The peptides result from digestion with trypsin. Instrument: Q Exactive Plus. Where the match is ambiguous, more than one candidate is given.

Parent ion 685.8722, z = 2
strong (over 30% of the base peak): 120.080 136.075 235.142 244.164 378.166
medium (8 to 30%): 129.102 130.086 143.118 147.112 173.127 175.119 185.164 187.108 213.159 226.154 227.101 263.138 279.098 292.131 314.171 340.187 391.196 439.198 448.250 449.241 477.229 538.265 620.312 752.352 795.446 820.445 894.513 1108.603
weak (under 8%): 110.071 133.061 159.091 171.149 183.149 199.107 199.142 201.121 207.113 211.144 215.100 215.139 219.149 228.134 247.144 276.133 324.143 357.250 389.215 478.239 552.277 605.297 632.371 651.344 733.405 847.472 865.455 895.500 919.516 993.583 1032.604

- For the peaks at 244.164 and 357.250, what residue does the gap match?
  The interval measures 113.086 and matches leucine or isoleucine (L/I), residue mass 113.084.

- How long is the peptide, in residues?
  Residue count: 11.

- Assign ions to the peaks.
  147.112 (y1) | 244.164 (y2) | 357.250 (y3) | 632.371 (y5) | 795.446 (y6) | 894.513 (y7) | 993.583 (y8) | 1108.603 (y9) | 263.138 (b2) | 378.166 (b3) | 477.229 (b4) | 129.102 (y1-H2O) | 130.086 (y1-NH3) | 226.154 (y2-H2O) | 235.142 (a2) | 449.241 (a4) | 171.149 (internal VV-CO) | 183.149 (internal IP-CO) | 199.142 (internal VV) | 211.144 (internal IP) | 276.133 (internal QF) | 279.098 (internal YD) | 292.131 (internal YQ) | 314.171 (internal DVV) | 389.215 (internal QFI) | 391.196 (internal VYQ) | 439.198 (internal YQF) | 538.265 (internal VYQF) | 552.277 (internal YQFI) | 120.080 (immonium F) | 136.075 (immonium Y)

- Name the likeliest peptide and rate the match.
  VYDVVYQFIPK (99%)

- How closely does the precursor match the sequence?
  The calculated value is m/z 685.8714, and the resulting error is +1.2 ppm.

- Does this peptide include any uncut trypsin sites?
  None present.